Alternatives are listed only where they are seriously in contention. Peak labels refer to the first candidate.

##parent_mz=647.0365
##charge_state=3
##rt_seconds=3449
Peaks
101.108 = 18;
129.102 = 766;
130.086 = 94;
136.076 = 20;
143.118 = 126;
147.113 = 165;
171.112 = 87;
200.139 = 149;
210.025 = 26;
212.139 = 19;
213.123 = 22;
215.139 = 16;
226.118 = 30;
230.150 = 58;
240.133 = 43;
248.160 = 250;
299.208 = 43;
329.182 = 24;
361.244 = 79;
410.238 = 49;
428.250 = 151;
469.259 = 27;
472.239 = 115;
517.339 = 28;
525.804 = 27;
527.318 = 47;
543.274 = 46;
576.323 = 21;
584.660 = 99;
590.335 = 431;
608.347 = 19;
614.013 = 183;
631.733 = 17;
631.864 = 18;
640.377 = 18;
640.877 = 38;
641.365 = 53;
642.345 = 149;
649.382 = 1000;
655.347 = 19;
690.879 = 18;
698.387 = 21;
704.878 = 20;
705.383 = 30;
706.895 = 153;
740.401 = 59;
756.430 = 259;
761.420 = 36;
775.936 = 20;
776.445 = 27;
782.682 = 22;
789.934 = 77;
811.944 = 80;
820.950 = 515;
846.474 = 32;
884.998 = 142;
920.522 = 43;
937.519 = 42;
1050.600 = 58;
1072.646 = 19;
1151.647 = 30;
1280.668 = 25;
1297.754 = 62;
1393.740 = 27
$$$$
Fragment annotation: imm(K) = 101.11, y1-H2O = 129.10, y1-NH3 = 130.09, a2 = 143.12, y1 = 147.11, b2 = 171.11, int. AK = 200.14, int. TI = 215.14, int. PQ = 226.12, y2-H2O = 230.15, y2 = 248.16, b3 = 299.21, int. AKE = 329.18, y3 = 361.24, b4-H2O = 410.24, b4 = 428.25, int. KEVD = 472.24, y5 = 517.34, b5 = 527.32, y16+++ = 590.34, y17+++ = 614.01, y12-H2O++ = 640.38, precursor-NH3+++ = 641.37, b6 = 642.35, y12++ = 649.38, b12++ = 655.35, y13-NH3++ = 698.39, y13++ = 706.90, b14++ = 740.40, y14++ = 756.43, b15++ = 789.93, y15-H2O++ = 811.94, y15++ = 820.95, b16++ = 846.47, y16++ = 885.00, y17++ = 920.52, y10 = 1072.65, y12 = 1297.75
Candidate: VAKEVDPQGQRTIGVITK - very high
PTMs: none | Monoisotopic mass: 1938.0898 Da | Share of listed intensity explained: 88% | Cleavages seen: 13 of 17 | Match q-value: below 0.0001 | From protein: Dynamin-1 (DNM1, Q05193) | Neutral mass: 1938.088 Da | Order not fixed by the main ion series: P7-Q8, G9-T12

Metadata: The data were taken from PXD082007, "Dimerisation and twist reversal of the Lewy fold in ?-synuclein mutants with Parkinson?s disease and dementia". Organism of origin: Homo sapiens. Recorded for this sample: material: brain; extract: sarkosyl-insoluble fraction; clinical group: Parkinson's disease; method: label-free LC-MS/MS, Q Exactive Plus. Digestion enzyme: trypsin. Tandem mass spectra were obtained by HCD.